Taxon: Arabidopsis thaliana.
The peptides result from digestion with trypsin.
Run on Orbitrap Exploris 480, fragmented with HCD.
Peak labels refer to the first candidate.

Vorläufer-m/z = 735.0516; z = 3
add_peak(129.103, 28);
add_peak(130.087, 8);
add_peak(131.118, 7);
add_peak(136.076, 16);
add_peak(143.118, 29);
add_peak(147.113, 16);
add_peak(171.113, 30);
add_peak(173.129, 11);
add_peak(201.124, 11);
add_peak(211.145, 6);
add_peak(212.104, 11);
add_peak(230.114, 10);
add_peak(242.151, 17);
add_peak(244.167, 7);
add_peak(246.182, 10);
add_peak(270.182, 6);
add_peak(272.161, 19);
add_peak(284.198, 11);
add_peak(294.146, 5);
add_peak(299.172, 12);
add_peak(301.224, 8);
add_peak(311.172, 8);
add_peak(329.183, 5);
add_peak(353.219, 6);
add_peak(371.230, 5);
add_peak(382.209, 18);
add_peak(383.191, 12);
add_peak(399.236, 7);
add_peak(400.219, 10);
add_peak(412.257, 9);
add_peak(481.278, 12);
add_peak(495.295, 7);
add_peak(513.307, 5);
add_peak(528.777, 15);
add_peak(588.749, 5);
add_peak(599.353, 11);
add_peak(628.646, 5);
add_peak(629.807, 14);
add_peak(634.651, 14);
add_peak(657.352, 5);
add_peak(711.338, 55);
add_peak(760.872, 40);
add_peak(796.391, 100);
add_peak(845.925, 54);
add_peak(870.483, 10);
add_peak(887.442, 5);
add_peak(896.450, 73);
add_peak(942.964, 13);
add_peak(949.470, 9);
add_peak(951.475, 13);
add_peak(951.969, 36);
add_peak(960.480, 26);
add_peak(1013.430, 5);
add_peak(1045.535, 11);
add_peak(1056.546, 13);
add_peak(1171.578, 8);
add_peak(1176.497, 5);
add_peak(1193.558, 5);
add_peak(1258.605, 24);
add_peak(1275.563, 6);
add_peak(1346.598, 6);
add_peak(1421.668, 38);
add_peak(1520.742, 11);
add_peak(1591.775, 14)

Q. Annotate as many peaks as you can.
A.
| m/z | ion |
|---|---|
| 147.113 | y1 |
| 246.182 | y2 |
| 399.236 | y3 |
| 599.353 | y5 |
| 870.483 | y7 |
| 1056.546 | y9 |
| 528.777 | y9²⁺ |
| 1171.578 | y10 |
| 1258.605 | y11 |
| 629.807 | y11²⁺ |
| 1421.668 | y12 |
| 711.338 | y12²⁺ |
| 1520.742 | y13 |
| 760.872 | y13²⁺ |
| 1591.775 | y14 |
| 796.391 | y14²⁺ |
| 845.925 | y15²⁺ |
| 896.450 | y16²⁺ |
| 960.480 | y17²⁺ |
| 1045.535 | y19²⁺ |
| 171.113 | b2 |
| 284.198 | b3 |
| 412.257 | b4 |
| 513.307 | b5 |
| 129.103 | y1-H2O |
| 130.087 | y1-NH3 |
| 382.209 | y3-NH3 |
| 887.442 | y16-H2O²⁺ |
| 951.475 | y17-H2O²⁺ |
| 951.969 | y17-NH3²⁺ |
| 495.295 | b5-H2O |
| 143.118 | a2 |
| 173.129 | internal-TV-CO |
| 201.124 | internal-TV |
| 212.104 | internal-QT-H2O |
| 230.114 | internal-QT |
| 242.151 | internal-IQ |
| 270.182 | internal-VAV |
| 272.161 | internal-TVA |
| 299.172 | internal-GIQ |
| 311.172 | internal-QTV-H2O |
| 329.183 | internal-QTV |
| 371.230 | internal-TVAV |
| 400.219 | internal-GIQT |
| 136.076 | immonium Y |

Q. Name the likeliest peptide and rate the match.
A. LGIQTVAVYSDADRDSLH[Oxidation]VK, 0.90

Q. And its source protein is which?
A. Methylcrotonoyl-CoA carboxylase subunit alpha, mitochondrial (MCCA, Q42523), residues 60 to 79 (shared; other genes: 2).

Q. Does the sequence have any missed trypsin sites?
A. n = 1; after R14.